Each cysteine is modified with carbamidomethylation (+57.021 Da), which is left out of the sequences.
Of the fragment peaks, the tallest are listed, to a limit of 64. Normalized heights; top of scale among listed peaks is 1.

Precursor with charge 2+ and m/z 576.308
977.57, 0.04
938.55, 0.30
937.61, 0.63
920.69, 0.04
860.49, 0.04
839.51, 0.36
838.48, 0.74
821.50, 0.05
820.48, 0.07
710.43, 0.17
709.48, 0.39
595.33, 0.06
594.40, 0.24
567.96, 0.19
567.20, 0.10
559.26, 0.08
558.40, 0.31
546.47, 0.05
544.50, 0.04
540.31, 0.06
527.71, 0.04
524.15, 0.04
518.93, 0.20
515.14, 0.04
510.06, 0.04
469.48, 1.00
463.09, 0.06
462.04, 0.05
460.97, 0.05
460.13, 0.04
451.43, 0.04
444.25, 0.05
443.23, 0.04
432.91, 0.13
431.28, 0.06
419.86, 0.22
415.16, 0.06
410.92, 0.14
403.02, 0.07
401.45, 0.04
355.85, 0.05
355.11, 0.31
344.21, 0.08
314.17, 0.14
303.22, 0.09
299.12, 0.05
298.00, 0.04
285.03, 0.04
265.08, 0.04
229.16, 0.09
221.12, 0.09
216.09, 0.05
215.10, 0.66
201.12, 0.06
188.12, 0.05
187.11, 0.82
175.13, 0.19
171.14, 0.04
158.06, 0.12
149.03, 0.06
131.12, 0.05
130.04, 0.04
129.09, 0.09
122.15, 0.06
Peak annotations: 175.13: y_1; 303.22: y_2; 431.28: y_3; 594.40: y_4; 709.48: y_5; 355.11: y_5++; 838.48: y_6; 419.86: y_6++; 937.61: y_7; 469.48: y_7++; 518.93: y_8++; 215.10: b_2; 314.17: b_3; 443.23: b_4; 558.40: b_5; 977.57: b_8; 158.06: y_1-NH3; 820.48: y_6-H2O; 410.92: y_6-H2O++; 540.31: b_5-H2O; 187.11: a_2; 567.20: prec-H2O++; 559.26: b_5 M+1; 595.33: y_4 M+1; 710.43: y_5 M+1; 839.51: y_6 M+1; 938.55: y_7 M+1
Proposed peptide: DVVEDYKKR (prob. 0.99)
Modified residues: none
Calculated monoisotopic mass: 1150.5982 Da
Order not shown by the fragments: none

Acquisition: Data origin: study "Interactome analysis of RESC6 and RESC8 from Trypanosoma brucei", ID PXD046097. Source species: Trypanosoma brucei. The sample: strain: procyclic form 29-13; material: mitochondrial extract; extract: streptavidin pulldown of biotinylated proteins; genotype: parental (no TurboID). The sample was digested using trypsin. Run on Orbitrap Fusion Lumos, fragmented with HCD. Fragments were measured at unit resolution, so match them within 0.5 m/z.